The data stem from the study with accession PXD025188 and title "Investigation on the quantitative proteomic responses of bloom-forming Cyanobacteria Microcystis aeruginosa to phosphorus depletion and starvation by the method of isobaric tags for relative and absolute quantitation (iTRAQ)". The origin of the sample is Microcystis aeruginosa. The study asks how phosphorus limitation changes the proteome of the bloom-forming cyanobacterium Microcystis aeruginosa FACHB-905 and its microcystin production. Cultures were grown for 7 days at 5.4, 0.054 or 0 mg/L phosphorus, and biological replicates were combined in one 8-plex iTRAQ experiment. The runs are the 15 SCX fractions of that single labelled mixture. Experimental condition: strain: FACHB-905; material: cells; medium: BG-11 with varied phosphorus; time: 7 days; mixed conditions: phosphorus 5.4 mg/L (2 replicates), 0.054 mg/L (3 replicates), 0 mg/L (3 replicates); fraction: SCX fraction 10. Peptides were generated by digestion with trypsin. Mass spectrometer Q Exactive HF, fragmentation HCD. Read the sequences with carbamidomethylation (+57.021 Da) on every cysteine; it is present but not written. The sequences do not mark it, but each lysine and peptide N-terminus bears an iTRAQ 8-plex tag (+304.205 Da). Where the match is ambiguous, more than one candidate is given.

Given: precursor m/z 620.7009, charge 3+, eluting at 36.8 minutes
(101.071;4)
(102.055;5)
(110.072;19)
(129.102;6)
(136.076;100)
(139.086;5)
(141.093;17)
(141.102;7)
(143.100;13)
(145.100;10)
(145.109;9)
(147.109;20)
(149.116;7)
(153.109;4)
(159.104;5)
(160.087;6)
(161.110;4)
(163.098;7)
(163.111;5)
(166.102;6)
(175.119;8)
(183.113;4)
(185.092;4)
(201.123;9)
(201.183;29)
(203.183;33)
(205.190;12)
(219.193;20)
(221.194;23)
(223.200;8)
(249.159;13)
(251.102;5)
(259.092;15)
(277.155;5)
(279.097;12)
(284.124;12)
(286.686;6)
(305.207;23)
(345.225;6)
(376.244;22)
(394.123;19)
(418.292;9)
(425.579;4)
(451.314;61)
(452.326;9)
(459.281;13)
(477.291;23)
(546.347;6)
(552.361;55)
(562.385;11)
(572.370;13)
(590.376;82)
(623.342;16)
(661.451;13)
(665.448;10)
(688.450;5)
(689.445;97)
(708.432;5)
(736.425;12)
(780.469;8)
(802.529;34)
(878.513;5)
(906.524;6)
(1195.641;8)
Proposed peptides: {"ATLVIYDDLTK": "99%"}
Mods: only the fixed ones
Elemental formula: C71[13C]14H142N18[15N]2O25
Calculated mass: 1859.0865 Da
Explained intensity: 58%
Source protein: ATP synthase subunit alpha (atpA, B0JWV1)
Organism: Microcystis aeruginosa
Neutral mass: 1859.081 Da
Assignments: {"immonium Y": 136.076, "internal-YD-CO": 251.102, "internal-YD": 279.097, "intact tag": 305.207, "b1": 376.244, "internal-YDD": 394.123, "y1": 451.314, "b2-H2O": 459.281, "b2": 477.291, "y2": 552.361, "a3": 562.385, "b3-H2O": 572.370, "b3": 590.376, "a4": 661.451, "y3": 665.448, "b4": 689.445, "y4": 780.469, "b5": 802.529, "b8": 1195.641}